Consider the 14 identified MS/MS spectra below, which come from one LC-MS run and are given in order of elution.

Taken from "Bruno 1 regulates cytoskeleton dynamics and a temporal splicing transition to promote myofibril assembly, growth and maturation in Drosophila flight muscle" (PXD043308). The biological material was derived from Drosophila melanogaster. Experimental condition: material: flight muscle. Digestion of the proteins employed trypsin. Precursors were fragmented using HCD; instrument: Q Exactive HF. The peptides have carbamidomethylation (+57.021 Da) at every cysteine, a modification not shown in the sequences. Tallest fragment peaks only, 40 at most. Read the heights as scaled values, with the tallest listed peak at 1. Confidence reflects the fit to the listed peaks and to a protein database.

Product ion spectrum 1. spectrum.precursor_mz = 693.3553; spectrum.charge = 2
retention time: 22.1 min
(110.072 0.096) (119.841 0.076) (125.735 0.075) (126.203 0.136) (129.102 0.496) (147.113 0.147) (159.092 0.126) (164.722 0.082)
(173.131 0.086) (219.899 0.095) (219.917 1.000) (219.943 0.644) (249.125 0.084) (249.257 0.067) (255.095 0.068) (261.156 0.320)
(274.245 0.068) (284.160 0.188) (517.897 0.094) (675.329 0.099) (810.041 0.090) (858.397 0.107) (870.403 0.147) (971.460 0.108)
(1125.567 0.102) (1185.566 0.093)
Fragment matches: 147.113: y1 | 261.156: y2 | 870.403: y7 | 971.460: y8 | 1185.566: y10 | 1125.567: b10 | 129.102: y1-H2O | 284.160: b3-H2O | 173.131: a2 | 110.072: imm H
Candidates: {"ISTLTHQTQDNK": "probable"}
Molecular formula: C57H96N18O22 | Precursor error: +1.0 ppm | Share of listed intensity explained: 38% | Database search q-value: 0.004

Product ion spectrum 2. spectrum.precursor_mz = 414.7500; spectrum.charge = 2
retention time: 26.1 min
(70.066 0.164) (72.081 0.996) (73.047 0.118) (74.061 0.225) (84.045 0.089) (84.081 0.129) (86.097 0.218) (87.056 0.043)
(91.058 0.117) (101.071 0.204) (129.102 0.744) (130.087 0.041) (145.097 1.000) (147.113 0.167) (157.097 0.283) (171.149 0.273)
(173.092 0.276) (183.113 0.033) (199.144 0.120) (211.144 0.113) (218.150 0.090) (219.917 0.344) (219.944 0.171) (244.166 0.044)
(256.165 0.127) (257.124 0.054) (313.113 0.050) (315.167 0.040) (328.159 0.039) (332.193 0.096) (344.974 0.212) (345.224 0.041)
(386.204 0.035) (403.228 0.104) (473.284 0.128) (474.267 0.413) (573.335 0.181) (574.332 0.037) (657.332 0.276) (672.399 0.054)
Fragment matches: 147.113: y1 | 218.150: y2 | 332.193: y3 | 403.228: y4 | 474.267: y5 | 573.335: y6 | 672.399: y7 | 157.097: b2 | 256.165: b3 | 130.087: y1-NH3 | 315.167: y3-NH3 | 386.204: y4-NH3 | 129.102: a2 | 171.149: internal-VV-CO | 199.144: internal-VV | 257.124: internal-AAN | 328.159: internal-AANA | 72.081: imm V | 84.081: imm K-NH3 | 87.056: imm N
Candidates: {"GVVVAANAK": "secure"}
Molecular formula: C36H65N11O11 | Precursor error: -1.3 ppm | Share of listed intensity explained: 51% | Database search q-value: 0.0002

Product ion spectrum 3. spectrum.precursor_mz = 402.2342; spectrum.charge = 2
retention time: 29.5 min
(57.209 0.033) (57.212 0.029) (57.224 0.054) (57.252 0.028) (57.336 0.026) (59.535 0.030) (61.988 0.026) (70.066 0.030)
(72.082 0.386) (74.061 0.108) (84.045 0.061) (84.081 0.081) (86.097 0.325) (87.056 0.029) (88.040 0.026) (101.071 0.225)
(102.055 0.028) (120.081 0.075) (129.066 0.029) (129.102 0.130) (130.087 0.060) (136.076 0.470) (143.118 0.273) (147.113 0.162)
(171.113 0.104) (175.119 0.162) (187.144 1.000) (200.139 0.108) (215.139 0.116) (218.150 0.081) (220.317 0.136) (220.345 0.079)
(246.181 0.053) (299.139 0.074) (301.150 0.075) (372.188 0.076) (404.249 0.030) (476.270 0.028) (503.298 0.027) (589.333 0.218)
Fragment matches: 147.113: y1 | 218.150: y2 | 589.333: y6 | 215.139: b2 | 129.102: y1-H2O | 130.087: y1-NH3 | 200.139: y2-H2O | 74.061: a1 | 187.144: a2 | 301.150: internal-SVN | 372.188: internal-SVNA | 72.082: imm V | 84.081: imm K-NH3 | 86.097: imm L/I | 87.056: imm N
Candidates: {"TLSVNAAK": "probable"}
Molecular formula: C34H62N10O12 | Precursor error: -1.3 ppm | Share of listed intensity explained: 58% | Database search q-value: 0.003

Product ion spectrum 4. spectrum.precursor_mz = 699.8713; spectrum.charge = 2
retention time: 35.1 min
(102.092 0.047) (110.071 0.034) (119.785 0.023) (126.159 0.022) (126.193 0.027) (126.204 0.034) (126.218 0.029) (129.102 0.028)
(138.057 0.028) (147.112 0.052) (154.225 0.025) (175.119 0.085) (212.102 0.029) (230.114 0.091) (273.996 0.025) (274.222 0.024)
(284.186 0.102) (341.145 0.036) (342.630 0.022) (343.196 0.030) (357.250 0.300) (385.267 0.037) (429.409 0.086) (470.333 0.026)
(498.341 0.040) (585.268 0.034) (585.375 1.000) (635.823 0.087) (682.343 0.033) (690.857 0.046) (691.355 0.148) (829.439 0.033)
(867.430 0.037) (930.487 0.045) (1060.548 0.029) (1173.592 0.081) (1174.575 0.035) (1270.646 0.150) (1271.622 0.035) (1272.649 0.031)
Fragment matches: 175.119: y1 | 829.439: y7 | 930.487: y8 | 1173.592: y10 | 1270.646: y11 | 635.823: y11²⁺ | 690.857: p-H2O²⁺ | 691.355: p-NH3²⁺ | 341.145: internal-PNE
Candidates: {"KPNETLEQQVGR": "probable"}
Molecular formula: C58H99N19O21 | Precursor error: +1.3 ppm | Share of listed intensity explained: 23% | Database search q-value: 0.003

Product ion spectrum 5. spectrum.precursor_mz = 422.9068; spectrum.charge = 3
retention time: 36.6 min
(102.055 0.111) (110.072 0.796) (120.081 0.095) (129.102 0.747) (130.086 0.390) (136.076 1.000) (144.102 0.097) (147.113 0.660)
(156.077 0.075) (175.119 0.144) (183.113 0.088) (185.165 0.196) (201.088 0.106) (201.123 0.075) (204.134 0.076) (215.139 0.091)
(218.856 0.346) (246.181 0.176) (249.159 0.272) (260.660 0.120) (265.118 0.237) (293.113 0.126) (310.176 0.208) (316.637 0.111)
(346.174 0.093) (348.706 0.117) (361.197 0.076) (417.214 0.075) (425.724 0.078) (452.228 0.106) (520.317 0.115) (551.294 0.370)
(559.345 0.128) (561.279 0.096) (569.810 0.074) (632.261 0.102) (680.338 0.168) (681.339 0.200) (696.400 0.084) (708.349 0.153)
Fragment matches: 147.113: y1 | 559.345: y5 | 569.810: y10²⁺ | 417.214: b4 | 129.102: y1-H2O | 130.086: y1-NH3 | 346.174: b6-NH3²⁺ | 136.076: imm Y
Candidates: {"KSSNYKDIALK": "probable"}
Molecular formula: C56H95N15O18 | Precursor error: +0.5 ppm | Share of listed intensity explained: 38% | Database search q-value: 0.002

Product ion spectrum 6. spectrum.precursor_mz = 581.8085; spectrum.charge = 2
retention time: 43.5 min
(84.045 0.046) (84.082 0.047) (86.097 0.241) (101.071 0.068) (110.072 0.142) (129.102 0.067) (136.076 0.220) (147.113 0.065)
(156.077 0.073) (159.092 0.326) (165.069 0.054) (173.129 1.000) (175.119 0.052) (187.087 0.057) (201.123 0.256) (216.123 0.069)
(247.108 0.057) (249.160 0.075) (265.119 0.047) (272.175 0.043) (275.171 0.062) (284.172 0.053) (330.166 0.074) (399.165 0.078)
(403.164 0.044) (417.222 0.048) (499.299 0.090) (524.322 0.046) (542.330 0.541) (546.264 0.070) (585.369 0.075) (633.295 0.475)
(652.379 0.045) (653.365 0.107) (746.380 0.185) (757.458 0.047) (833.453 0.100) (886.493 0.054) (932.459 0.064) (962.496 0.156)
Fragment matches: 147.113: y1 | 275.171: y3 | 542.330: y6 | 833.453: y8 | 962.496: y9 | 201.123: b2 | 330.166: b3 | 129.102: y1-H2O | 653.365: y7-NH3 | 173.129: a2 | 84.045: imm E-H2O | 84.082: imm K-NH3 | 86.097: imm L/I | 101.071: imm Q | 136.076: imm Y
Candidates: {"SIEYQPGLGAK": "secure"}
Molecular formula: C52H83N13O17 | Precursor error: -0.5 ppm | Share of listed intensity explained: 56% | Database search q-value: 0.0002

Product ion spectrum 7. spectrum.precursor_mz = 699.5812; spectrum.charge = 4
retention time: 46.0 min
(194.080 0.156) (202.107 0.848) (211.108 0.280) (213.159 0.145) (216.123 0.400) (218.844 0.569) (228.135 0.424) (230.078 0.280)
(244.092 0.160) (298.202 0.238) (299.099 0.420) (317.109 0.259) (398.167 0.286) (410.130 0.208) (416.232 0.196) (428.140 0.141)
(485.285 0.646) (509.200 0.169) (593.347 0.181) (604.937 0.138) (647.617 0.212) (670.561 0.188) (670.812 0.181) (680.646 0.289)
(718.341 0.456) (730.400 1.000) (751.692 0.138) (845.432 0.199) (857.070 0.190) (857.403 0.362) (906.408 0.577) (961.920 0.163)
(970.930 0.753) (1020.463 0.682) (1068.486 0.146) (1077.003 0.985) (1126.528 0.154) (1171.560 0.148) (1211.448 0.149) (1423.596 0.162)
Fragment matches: 593.347: y5 | 730.400: y6 | 845.432: y7 | 906.408: y15²⁺ | 970.930: y16²⁺ | 647.617: y16³⁺ | 1020.463: y17²⁺ | 680.646: y17³⁺ | 1077.003: y18²⁺ | 718.341: y18³⁺ | 228.135: b2 | 961.920: y16-H2O²⁺ | 1068.486: y18-NH3²⁺ | 211.108: b2-NH3 | 213.159: internal-VL | 230.078: internal-DN | 244.092: internal-QD | 299.099: internal-DNS-H2O | 317.109: internal-DNS
Candidates: {"VQDNSVLVEGNHEEREDDHGFITR": "probable"}
Molecular formula: C116H179N37O44 | Precursor error: +1.8 ppm | Share of listed intensity explained: 57% | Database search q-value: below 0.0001

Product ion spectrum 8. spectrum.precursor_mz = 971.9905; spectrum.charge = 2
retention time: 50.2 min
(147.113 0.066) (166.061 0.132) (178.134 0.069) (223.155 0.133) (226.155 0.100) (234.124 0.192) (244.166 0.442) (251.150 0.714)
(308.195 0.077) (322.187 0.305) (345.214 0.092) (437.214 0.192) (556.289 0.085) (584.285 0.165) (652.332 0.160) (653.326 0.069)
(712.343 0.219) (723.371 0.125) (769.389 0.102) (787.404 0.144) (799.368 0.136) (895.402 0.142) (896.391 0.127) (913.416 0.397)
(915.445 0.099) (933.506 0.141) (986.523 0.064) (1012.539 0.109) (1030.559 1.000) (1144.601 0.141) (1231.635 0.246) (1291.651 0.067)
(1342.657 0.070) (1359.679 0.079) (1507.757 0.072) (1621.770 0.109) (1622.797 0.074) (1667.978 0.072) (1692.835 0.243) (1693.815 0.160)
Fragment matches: 147.113: y1 | 244.166: y2 | 345.214: y3 | 652.332: y6 | 723.371: y7 | 933.506: y9 | 1030.559: y10 | 1144.601: y11 | 1231.635: y12 | 1359.679: y13 | 1621.770: y15 | 1692.835: y16 | 915.445: y17²⁺ | 251.150: b2 | 322.187: b3 | 437.214: b4 | 584.285: b5 | 712.343: b6 | 799.368: b7 | 913.416: b8 | 1291.651: b12 | 226.155: y2-H2O | 1012.539: y10-H2O | 1342.657: y13-NH3 | 895.402: b8-H2O | 896.391: b8-NH3 | 223.155: a2 | 556.289: a5 | 308.195: internal-PPI
Candidates: {"LHADFQSNPPIAGSYTPK": "secure"}
Molecular formula: C88H131N23O27 | Precursor error: +4.1 ppm | Share of listed intensity explained: 84% | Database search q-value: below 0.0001

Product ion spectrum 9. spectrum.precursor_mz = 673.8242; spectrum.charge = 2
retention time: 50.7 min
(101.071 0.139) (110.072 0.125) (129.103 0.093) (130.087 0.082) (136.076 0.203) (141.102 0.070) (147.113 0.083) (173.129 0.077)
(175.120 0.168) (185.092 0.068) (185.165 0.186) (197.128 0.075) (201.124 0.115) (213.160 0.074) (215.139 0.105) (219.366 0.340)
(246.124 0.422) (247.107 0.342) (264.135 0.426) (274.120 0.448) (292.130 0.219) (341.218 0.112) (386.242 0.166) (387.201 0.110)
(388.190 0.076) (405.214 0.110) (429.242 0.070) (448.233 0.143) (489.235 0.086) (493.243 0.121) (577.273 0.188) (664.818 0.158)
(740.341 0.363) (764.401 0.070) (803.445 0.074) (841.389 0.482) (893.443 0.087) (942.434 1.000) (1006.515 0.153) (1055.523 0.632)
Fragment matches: 175.120: y1 | 448.233: y3 | 577.273: y4 | 740.341: y5 | 841.389: y6 | 942.434: y7 | 1055.523: y8 | 292.130: b2 | 405.214: b3 | 274.120: b2-H2O | 387.201: b3-H2O | 388.190: b3-NH3 | 489.235: b4-NH3 | 101.071: a1 | 264.135: a2 | 664.818: p-H2O²⁺ | 197.128: internal-IT-H2O | 215.139: internal-IT | 136.076: imm Y
Candidates: {"QYITTYECLR": "secure"}
Molecular formula: C59H91N15O19S | Precursor error: +0.2 ppm | Share of listed intensity explained: 64% | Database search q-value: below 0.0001
Another precursor seems to contribute: VIQLETAVGAAM(ox)K [z=2] - 147.113: y1 | 213.160: b2 | 341.218: b3 | 493.243: y5 | 764.401: y8 | 893.443: y9

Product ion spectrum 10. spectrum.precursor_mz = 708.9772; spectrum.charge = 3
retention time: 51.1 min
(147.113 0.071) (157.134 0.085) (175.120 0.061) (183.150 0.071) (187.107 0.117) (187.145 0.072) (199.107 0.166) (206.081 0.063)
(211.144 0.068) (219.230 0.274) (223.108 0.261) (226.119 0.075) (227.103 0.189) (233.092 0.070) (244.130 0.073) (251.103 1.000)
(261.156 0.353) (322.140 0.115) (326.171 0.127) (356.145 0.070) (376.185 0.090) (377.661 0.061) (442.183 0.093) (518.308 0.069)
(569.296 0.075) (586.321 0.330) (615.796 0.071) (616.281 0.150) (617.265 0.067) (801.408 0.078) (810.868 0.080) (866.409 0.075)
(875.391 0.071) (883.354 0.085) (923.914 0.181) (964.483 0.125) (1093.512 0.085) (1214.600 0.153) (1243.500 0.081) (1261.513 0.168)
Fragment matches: 147.113: y1 | 261.156: y2 | 376.185: y3 | 586.321: y5 | 801.408: y7 | 964.483: y8 | 1093.512: y9 | 615.796: y10²⁺ | 810.868: y14²⁺ | 923.914: y16²⁺ | 616.281: y16³⁺ | 244.130: y2-NH3 | 569.296: y5-NH3 | 251.103: a2 | 183.150: internal-PL-CO | 199.107: internal-PE-CO | 211.144: internal-PL | 226.119: internal-QP | 227.103: internal-PE | 326.171: internal-PLD | 356.145: internal-PEE
Candidates: {"DYPEEGGFHEYSQPLDNK": "secure"}
Molecular formula: C94H129N23O34 | Precursor error: +1.2 ppm | Share of listed intensity explained: 63% | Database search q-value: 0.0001

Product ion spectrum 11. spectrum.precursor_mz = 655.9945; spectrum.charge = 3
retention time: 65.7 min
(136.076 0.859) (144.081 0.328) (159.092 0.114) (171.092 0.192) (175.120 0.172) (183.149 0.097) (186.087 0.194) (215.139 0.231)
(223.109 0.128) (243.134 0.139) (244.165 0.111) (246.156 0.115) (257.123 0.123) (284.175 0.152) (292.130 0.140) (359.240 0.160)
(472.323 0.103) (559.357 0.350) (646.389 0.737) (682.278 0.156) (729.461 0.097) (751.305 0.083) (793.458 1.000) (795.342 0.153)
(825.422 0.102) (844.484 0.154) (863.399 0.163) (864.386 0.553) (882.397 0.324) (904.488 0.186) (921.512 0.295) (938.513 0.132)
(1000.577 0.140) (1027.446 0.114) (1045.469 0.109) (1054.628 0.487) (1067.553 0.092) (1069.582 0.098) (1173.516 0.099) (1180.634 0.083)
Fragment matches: 175.120: y1 | 246.156: y2 | 359.240: y3 | 472.323: y4 | 559.357: y5 | 646.389: y6 | 793.458: y7 | 921.512: y8 | 682.278: b7 | 882.397: b9 | 1045.469: b10 | 1173.516: b11 | 904.488: y8-NH3 | 1067.553: y9-NH3 | 864.386: b9-H2O | 1027.446: b10-H2O | 292.130: internal-YQ | 136.076: imm Y
Candidates: {"GVSHADDLSYQFSSLLAR": "secure"}
Molecular formula: C86H132N24O29 | Precursor error: +1.3 ppm | Share of listed intensity explained: 61% | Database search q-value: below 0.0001

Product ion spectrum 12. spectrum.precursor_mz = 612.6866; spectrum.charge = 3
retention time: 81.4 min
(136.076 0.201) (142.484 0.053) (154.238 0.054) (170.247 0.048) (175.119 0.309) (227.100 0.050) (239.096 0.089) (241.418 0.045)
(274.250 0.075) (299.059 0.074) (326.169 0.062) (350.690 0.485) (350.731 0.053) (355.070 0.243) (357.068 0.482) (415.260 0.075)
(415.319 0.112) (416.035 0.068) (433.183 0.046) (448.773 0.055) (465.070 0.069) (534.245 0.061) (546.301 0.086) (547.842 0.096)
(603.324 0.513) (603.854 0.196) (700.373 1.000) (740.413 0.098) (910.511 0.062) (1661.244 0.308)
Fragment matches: 175.119: y1 | 546.301: y6 | 603.324: y7 | 700.373: y8 | 350.690: y8²⁺ | 740.413: b7 | 910.511: b9 | 326.169: internal-PEV
Candidates: {"LGLPEVMLGLLPGGGGTVR": "probable"}
Molecular formula: C82H142N22O23S | Precursor error: +2.2 ppm | Share of listed intensity explained: 51% | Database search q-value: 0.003

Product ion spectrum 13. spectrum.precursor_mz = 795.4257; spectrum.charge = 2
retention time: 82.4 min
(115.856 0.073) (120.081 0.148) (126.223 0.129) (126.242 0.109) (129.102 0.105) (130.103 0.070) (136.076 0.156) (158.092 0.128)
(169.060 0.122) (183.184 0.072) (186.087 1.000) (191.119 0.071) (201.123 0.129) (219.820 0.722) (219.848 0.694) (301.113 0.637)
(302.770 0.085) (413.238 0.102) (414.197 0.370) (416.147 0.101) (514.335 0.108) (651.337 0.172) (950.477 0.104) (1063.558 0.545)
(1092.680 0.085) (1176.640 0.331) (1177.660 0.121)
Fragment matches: 651.337: y5 | 950.477: y8 | 1063.558: y9 | 1176.640: y10 | 186.087: b2 | 301.113: b3 | 414.197: b4 | 129.102: y1-H2O | 169.060: b2-NH3 | 158.092: a2 | 413.238: internal-ADII | 120.081: imm F
Candidates: {"NADIIIEAVFEDIK": "probable"}
Molecular formula: C72H116N16O24 | Precursor error: +1.3 ppm | Share of listed intensity explained: 58% | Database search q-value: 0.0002

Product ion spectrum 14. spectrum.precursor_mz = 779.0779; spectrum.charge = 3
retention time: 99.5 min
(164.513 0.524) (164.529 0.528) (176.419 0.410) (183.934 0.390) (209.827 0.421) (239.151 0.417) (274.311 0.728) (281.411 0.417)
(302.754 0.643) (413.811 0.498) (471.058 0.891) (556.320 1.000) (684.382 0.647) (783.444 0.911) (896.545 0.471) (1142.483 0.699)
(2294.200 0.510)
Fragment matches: 556.320: y5 | 684.382: y6 | 783.444: y7 | 896.545: y8 | 1142.483: b10
Candidates: {"NFVEM(ox)YGDAVIALLVQGLNPR": "probable"}
Molecular formula: C105H167N27O31S | Precursor error: +3.3 ppm | Share of listed intensity explained: 37% | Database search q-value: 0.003